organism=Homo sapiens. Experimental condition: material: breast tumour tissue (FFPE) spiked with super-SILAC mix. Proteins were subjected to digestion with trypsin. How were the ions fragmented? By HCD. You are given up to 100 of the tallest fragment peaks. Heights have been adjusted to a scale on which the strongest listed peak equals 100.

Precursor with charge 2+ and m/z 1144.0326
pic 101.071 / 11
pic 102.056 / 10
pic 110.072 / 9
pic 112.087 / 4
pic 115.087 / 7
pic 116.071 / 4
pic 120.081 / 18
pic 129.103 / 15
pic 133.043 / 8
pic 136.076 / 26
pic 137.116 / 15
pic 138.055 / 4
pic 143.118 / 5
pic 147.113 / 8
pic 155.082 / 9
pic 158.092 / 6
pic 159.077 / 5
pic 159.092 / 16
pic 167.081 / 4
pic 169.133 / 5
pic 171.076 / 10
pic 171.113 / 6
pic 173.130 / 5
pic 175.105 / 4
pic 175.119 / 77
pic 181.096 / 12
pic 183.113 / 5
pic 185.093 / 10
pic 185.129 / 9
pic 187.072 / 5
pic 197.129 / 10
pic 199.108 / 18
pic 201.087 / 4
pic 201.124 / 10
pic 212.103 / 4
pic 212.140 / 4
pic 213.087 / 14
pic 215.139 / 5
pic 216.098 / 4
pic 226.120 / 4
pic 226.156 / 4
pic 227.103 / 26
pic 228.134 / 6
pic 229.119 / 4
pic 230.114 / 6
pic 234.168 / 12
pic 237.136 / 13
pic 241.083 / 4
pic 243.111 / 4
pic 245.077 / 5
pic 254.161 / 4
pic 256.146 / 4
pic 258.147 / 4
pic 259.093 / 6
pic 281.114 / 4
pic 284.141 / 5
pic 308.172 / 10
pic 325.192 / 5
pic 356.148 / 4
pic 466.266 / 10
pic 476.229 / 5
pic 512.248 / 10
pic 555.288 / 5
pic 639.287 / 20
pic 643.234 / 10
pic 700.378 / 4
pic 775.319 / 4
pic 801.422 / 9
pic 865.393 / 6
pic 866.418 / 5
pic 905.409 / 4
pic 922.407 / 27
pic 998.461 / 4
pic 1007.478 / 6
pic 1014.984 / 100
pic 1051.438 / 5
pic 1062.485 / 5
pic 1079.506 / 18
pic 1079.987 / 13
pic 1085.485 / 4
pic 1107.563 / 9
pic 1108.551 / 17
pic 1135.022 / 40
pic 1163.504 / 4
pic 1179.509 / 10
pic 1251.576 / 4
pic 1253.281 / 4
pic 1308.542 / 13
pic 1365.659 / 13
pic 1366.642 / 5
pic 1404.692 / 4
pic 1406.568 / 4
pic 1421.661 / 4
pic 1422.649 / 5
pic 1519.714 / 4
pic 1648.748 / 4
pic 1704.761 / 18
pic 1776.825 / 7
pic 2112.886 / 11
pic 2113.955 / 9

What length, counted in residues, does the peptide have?
It contains 18 residues.

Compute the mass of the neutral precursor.
2286.051 Da, calculated as (m/z − 1.00728) × 2.

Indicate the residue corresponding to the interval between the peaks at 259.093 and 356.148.
Taking the difference yields 97.055, in agreement with proline (P), residue mass 97.053.

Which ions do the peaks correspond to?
{"y16^2": 1014.984, "y1": 175.119, "p-H2O^2": 1135.022, "y7": 922.407, "internal-EP": 227.103, "Y immonium": 136.076, "y4": 639.287, "y17^2": 1079.506, "internal-EP-CO": 199.108, "y13": 1704.761, "b9": 1108.551, "W immonium": 159.092, "b11": 1365.659, "y10": 1308.542, "Q immonium": 101.071, "b4": 512.248, "a1": 102.056, "y9": 1179.509, "internal-GP": 155.082, "y1-NH3": 158.092, "y6": 865.393, "b2": 259.093, "internal-PW": 284.141, "internal-EG": 187.072, "y8": 1051.438, "y3": 476.229, "internal-EG-CO": 159.077, "b12": 1422.649, "b7": 866.418, "R-NH3 immonium": 112.087, "b14": 1648.748, "y11": 1421.661, "b3": 356.148, "internal-PR": 254.161, "internal-PW-CO": 256.146, "b2-H2O": 241.083, "b13": 1519.714}

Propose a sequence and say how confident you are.
EEPRAPWIEQEGPEYWDR
How sure: almost certain, 99%

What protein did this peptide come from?
HLA class I histocompatibility antigen, B alpha chain (HLA-B, P01889), residues 69 to 86.

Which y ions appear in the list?
y1, y3, y4, y6, y7, y8, y9, y10, y11, y13, y16 and y17.

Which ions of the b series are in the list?
b2, b3, b4, b7, b9, b11, b12, b13 and b14.

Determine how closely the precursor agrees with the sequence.
m/z (calc) = 1144.0244; error = +7.2 ppm.